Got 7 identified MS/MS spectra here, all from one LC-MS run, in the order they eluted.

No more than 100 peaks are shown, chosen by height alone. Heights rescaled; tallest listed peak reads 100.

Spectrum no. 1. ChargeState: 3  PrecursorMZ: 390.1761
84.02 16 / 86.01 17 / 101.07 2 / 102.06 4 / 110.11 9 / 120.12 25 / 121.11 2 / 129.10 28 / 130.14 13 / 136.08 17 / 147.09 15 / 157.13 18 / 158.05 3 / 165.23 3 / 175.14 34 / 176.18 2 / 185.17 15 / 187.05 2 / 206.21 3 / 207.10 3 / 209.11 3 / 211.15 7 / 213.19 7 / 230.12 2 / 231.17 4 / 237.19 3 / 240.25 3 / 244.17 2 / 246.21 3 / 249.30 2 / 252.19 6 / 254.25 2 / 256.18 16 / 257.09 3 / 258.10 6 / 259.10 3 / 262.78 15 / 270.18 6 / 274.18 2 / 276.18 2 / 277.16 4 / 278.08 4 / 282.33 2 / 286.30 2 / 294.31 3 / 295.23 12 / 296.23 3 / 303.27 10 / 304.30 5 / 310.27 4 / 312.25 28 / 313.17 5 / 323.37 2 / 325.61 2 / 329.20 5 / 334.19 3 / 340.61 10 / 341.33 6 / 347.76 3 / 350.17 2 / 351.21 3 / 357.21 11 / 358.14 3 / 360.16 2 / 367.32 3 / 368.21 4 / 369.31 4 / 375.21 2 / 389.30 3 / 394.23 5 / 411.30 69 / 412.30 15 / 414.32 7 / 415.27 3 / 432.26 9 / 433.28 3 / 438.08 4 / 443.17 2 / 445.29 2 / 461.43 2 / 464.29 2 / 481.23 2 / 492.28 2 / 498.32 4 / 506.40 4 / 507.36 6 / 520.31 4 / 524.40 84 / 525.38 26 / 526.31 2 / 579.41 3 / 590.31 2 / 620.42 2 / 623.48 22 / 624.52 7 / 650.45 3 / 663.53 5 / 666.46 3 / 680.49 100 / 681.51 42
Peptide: M[Oxidation]M[Oxidation]HASFEGVK
How sure: 0.90
Theoretical neutral mass: 1167.5053 Da | Order taken from the database: H3-A4, F6-E7
Peaks accounted for: 129.10 y1-H2O, 120.12 Imm-F, 147.09 y1, 295.23 b2, 303.27 y3, 110.11 Imm-H, 432.26 y4 or b3, 666.46 y6, 579.41 y5, 246.21 y2, 590.31 b5

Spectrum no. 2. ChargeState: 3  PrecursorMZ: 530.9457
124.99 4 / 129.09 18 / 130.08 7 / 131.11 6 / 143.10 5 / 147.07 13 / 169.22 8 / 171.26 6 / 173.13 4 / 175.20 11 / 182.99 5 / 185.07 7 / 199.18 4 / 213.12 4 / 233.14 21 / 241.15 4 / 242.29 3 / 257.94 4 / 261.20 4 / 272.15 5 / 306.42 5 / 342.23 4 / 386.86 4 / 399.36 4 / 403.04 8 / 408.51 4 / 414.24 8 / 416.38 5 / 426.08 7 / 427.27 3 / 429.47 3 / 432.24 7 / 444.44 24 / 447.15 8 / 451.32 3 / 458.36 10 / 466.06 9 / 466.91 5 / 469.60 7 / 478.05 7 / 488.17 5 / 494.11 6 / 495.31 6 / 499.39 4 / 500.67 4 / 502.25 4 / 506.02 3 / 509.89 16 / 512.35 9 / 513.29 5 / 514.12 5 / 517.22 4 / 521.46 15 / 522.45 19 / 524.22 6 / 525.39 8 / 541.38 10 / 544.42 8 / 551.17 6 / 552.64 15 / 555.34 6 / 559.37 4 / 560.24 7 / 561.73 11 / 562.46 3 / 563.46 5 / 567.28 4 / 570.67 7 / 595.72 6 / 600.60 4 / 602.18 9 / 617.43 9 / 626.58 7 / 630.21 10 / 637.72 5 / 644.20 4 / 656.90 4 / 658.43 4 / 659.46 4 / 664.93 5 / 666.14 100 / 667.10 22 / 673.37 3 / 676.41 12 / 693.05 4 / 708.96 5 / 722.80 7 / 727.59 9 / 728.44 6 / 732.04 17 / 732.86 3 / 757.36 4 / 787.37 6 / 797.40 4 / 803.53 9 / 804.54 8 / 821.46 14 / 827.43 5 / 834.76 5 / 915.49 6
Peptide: KDDVTVEKTEEAVK
How sure: 0.99
Theoretical neutral mass: 1589.8148 Da | Order taken from the database: D2-T5, V6-E7, T9-V13
Peaks accounted for: 129.09 y1-H2O, 732.04 y13^2, 147.07 y1, 676.41 y6, 458.36 b4 or b8^2, 541.38 b5-H2O, 403.04 y7^2, 559.37 b5

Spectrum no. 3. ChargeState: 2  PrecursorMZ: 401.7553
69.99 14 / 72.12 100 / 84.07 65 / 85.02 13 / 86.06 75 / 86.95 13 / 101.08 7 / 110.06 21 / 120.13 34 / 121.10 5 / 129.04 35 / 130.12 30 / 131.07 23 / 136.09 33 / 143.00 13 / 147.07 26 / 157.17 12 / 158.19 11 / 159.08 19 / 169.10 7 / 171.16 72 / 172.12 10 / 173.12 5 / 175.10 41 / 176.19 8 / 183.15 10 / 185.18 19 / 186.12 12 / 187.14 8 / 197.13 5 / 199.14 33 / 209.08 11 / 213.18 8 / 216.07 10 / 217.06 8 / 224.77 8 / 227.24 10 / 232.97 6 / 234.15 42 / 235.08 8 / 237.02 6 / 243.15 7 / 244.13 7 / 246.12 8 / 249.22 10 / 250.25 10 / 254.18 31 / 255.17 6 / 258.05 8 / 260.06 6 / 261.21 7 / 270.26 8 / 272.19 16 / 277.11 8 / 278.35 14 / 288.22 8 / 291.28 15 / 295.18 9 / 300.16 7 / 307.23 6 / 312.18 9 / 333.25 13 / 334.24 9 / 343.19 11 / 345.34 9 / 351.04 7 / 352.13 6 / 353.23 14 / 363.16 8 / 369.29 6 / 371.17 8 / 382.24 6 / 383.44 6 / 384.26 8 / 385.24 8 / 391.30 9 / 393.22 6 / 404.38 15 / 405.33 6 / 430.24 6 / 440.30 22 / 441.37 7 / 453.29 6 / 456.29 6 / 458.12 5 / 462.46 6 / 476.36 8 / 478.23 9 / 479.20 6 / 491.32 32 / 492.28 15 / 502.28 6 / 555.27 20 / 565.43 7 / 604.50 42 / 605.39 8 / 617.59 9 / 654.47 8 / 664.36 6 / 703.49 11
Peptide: VVISAVSK
How sure: 0.99
Theoretical neutral mass: 801.4960 Da | Order taken from the database: none
Peaks accounted for: 86.06 Imm-L/I, 171.16 a2, 234.15 y2, 604.50 y6, 129.04 y1-H2O, 199.14 b2, 491.32 y5, 147.07 y1, 404.38 y4, 333.25 y3, 703.49 y7, 312.18 b3, 605.39 y6 isotope, 246.12 y5^2

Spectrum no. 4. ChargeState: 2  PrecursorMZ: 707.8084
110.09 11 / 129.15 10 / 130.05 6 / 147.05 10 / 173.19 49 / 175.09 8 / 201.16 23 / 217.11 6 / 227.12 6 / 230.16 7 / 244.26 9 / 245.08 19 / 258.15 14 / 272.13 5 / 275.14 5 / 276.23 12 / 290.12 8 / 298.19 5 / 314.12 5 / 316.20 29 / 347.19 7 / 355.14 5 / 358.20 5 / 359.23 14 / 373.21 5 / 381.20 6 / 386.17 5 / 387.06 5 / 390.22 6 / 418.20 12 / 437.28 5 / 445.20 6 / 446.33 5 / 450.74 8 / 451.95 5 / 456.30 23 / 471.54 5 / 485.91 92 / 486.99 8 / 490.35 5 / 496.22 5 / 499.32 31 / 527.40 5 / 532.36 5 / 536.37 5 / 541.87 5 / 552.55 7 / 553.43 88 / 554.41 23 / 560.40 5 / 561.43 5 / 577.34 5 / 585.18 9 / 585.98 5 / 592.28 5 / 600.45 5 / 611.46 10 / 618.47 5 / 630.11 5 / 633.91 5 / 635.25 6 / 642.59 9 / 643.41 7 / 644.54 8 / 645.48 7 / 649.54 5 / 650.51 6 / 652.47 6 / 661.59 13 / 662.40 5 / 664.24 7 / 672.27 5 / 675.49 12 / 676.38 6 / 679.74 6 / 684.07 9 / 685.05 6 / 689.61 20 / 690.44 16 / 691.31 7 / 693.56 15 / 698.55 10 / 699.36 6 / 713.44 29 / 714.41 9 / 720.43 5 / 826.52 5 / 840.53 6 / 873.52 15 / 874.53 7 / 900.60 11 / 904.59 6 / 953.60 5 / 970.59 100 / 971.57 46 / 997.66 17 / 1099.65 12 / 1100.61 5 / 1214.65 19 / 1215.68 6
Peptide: SLDEPC[Carbamidomethyl]C[Carbamidomethyl]PPPSR
How sure: 0.99
Theoretical neutral mass: 1413.6017 Da | Order taken from the database: S1-L2, P10-S11
Peaks accounted for: 970.59 y8, 485.91 y8^2, 553.43 y5, 173.19 a2, 971.57 y8 isotope, 316.20 b3, 713.44 y6, 456.30 y4, 201.16 b2, 554.41 y5 isotope, 1214.65 y10, 873.52 y7, 359.23 y3, 1099.65 y9, 244.26 y2-H2O, 714.41 y6 isotope, 175.09 y1, 874.53 y7 isotope, 1215.68 y10 isotope, 445.20 b4, 298.19 b3-H2O, 1100.61 y9 isotope, 536.37 y5-NH3

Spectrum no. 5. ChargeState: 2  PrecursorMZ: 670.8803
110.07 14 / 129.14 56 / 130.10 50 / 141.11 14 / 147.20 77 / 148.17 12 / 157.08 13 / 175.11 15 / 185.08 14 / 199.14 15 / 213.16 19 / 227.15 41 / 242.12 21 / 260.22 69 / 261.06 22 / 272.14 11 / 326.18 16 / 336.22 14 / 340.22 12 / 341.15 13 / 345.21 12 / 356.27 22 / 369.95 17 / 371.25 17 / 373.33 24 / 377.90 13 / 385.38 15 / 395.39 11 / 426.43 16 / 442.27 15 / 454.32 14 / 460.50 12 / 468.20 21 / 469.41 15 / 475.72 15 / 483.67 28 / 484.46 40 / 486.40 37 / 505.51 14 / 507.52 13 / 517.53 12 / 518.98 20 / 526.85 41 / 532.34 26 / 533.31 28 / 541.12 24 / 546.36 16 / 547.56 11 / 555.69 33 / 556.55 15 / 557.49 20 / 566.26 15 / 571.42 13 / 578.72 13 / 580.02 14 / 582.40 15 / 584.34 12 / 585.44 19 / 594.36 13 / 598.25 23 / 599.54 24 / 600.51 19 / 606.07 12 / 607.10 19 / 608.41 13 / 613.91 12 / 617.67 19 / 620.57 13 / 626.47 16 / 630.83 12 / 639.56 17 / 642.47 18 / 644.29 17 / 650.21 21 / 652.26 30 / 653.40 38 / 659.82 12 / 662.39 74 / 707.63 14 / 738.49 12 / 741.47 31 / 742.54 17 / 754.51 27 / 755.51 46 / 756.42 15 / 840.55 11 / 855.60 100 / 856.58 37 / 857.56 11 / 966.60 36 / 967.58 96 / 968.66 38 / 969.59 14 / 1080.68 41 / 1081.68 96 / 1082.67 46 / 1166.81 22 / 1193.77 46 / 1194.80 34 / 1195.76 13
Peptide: RTEIVAANPELK
How sure: 0.95
Theoretical neutral mass: 1339.7460 Da | Order taken from the database: R1-V5, P9-E10
Peaks accounted for: 855.60 b8, 1081.68 b10, 147.20 y1, 260.22 y2, 129.14 a1 or y1-H2O, 1082.67 b10 isotope, 486.40 y4, 856.58 b8 isotope, 741.47 b7, 599.54 b5, 742.54 y7, 582.40 b5-NH3 or y5-H2O, 571.42 a5

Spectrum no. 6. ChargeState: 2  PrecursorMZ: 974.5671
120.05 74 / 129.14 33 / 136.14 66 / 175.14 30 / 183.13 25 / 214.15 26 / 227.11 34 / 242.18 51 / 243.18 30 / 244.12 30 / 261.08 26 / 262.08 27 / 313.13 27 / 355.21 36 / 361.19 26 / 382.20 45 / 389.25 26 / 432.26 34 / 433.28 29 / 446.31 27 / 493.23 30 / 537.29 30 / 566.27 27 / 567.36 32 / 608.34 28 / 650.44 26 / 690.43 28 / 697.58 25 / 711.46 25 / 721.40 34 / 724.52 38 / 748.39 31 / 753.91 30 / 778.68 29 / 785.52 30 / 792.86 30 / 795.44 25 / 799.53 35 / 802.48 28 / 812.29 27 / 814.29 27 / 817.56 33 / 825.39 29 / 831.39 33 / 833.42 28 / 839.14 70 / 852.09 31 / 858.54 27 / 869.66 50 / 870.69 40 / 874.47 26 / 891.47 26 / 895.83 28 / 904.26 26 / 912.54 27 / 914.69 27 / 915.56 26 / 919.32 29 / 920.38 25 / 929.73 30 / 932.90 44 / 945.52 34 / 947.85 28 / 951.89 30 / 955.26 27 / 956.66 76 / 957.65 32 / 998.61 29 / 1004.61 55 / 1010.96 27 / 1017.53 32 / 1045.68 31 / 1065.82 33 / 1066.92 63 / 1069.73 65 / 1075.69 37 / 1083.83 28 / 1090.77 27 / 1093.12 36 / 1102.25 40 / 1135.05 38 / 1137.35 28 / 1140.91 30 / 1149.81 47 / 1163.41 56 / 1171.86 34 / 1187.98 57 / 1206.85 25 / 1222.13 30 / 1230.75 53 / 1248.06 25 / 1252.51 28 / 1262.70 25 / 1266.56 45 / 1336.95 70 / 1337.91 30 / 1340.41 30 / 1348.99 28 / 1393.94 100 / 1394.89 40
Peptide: ASLPSVGPGLLSPVAVAAVSR
How sure: 0.99
Theoretical neutral mass: 1947.1153 Da | Order taken from the database: A1-S2, P4-V6, P8-L10, P13-A17, V19-S20
Peaks accounted for: 1393.94 y15, 956.66 y10, 1336.95 y14, 839.14 y18^2, 1069.73 y11, 869.66 y9, 1394.89 y15 isotope, 432.26 y4, 957.65 y10 isotope, 175.14 y1, 1337.91 y14 isotope, 895.83 y19^2, 361.19 y3, 697.58 y15^2

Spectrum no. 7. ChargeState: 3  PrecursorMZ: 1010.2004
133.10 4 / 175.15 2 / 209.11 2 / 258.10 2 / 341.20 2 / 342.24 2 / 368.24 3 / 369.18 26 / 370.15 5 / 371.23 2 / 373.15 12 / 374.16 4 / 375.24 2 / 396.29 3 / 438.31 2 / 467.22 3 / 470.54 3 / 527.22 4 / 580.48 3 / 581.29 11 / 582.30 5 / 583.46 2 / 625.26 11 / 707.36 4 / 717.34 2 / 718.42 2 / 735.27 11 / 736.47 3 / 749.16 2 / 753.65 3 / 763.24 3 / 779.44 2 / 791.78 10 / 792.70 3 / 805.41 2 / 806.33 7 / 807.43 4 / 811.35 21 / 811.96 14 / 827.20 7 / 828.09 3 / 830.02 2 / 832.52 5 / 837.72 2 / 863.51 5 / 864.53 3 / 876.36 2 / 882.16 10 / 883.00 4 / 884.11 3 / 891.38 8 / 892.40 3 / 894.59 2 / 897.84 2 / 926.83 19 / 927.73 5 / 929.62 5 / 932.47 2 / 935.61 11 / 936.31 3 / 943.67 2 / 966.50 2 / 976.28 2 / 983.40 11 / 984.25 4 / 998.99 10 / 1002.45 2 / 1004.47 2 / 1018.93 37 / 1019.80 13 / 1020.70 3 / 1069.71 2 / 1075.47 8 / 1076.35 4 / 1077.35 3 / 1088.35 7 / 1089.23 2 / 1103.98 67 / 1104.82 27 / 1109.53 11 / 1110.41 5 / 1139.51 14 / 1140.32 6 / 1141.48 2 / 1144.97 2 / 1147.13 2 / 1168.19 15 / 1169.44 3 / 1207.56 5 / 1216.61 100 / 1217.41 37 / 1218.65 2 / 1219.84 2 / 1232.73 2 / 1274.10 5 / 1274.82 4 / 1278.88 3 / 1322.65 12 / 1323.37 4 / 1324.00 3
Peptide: QPC[Carbamidomethyl]PDPGAGIALAQAGFEPVLGAAGAPALRR
How sure: 0.99
Theoretical neutral mass: 3027.5713 Da | Order taken from the database: Q1-C3, P4-D5, P6-G7, G9-I10, A13-A15, G16-A23, A24-R30
Peaks accounted for: 1216.61 y26^2, 1103.98 y23^2, 1018.93 y21^2, 811.35 y8, 926.83 y19^2, 1139.51 y24^2, 1322.65 y28^2, 1109.53 b23^2, 625.26 y13^2 or b13^2, 735.27 b7-NH3, 983.40 y20^2, 791.78 y16^2, 891.38 y18^2 or b18^2, 175.15 y1

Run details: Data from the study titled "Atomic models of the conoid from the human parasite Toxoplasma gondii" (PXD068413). Material from Toxoplasma gondii was analysed. Isolated conoid preparation run on 12% Bis-Tris SDS-PAGE, lanes cut into three sections and pooled, in-gel trypsin digestion; 2 h gradient on C18 CSH nanocolumn, Orbitrap Eclipse OT-IT-HCD. The proteins underwent trypsin digestion. Analysis was carried out on Orbitrap Eclipse. Low-resolution MS/MS; allow 0.5 m/z on fragment masses.